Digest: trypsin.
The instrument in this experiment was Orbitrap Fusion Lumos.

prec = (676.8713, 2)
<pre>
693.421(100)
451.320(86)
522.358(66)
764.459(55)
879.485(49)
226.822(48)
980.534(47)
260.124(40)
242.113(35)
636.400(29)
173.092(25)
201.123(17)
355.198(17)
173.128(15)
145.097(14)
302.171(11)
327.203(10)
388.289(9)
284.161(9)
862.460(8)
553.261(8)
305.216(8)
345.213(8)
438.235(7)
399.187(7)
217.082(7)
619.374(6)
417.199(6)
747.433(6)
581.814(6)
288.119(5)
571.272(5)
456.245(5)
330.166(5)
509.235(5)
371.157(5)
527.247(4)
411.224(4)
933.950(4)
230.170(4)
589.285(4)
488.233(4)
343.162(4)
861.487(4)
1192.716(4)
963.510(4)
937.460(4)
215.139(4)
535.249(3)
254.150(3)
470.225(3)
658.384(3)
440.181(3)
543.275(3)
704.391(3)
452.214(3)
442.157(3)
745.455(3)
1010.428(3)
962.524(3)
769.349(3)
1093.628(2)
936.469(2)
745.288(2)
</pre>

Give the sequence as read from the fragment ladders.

A precursor at m/z 676.8713 with charge 2+ means a neutral mass of 1351.728 Da.

y fragments, read from the C-terminus, starting with one water and one proton (19.018):
y1 451.320: +432.302 = K(+304.21)
y2 522.358: +71.038 = A
y3 636.400: +114.042 = N
y4 693.421: +57.021 = G
y5 764.459: +71.038 = A
y6 879.485: +115.026 = D
y7 980.534: +101.049 = T
Final y -> MH+: 372.20 = a gap that this step does not resolve

Series: b; read from: N-terminus; start: a proton (1.007):
b2 173.092: +172.085 = possibly A + T (order not shown)
b3 260.124: +87.032 = S
b(n) 589.285: +329.161 = a gap that this step does not resolve

Across the two ladders, b 260.124 to the complement of y 980.534: 113.08 = L/I

Partial sequence: [172.085 Da]SLTDAGNAK[TMTpro]. Read L as L or I.

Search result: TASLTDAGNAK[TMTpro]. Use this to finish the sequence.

172.085 = TA (calculated 172.085)
Calculated mass 1351.727 Da; observed 1351.728 Da.

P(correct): 99%
Peaks accounted for: 451.320 is y1, 522.358 is y2, 636.400 is y3, 693.421 is y4, 764.459 is y5, 879.485 is y6, 980.534 is y7, 173.092 is b2, 260.124 is b3, 589.285 is b6, 619.374 is y3-17, 747.433 is y5-17, 862.460 is y6-17, 962.524 is y7-18, 963.510 is y7-17, 242.113 is b3-18, 355.198 is b4-18, 456.245 is b5-18, 571.272 is b6-18, 145.097 is a2, 173.128 is int. SL-28, 201.123 is int. SL, 215.139 is int. LT, 217.082 is int. TD, 284.161 is int. SLT-18, 288.119 is int. TDA, 302.171 is int. SLT, 330.166 is int. LTD, 417.199 is int. SLTD, 305.216 is whole tag